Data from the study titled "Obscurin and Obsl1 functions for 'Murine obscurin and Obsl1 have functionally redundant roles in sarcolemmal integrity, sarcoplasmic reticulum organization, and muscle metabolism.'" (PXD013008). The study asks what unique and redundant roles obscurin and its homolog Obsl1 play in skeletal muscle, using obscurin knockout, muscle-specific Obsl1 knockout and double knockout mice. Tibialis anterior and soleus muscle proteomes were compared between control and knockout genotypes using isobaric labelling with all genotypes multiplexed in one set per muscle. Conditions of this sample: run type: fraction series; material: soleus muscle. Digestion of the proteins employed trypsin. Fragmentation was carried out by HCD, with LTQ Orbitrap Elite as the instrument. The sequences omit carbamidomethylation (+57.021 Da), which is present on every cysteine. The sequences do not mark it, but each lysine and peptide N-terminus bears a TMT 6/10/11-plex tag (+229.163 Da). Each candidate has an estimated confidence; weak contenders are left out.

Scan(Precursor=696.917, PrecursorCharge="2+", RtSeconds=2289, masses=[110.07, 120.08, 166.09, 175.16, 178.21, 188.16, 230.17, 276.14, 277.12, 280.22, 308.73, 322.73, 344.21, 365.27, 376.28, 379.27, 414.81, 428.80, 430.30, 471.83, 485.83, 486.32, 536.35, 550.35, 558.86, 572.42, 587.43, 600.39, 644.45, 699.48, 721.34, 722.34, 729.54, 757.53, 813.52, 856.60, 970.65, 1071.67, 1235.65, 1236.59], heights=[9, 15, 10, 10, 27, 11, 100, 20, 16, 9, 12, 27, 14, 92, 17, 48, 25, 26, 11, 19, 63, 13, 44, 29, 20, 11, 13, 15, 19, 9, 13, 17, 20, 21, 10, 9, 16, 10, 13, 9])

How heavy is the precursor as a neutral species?
1391.819 Da, which is the difference m/z − 1.00728 multiplied by 2.

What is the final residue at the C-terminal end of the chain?
F, phenylalanine.

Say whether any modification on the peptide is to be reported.
No, nothing to report.

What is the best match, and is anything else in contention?
KGIVNEQF [confident]

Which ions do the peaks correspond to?
120.08 = F immonium, 166.09 = y1, 230.17 = whole tag, 276.14 = y2-H2O, 277.12 = y2-NH3, 428.80 = b4^2, 485.83 = b5^2, 550.35 = b6^2, 587.43 = b1, 644.45 = b2, 729.54 = a3, 757.53 = b3, 856.60 = b4, 970.65 = b5

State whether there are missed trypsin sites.
It contains 1, located after K1.

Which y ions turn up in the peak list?
y1.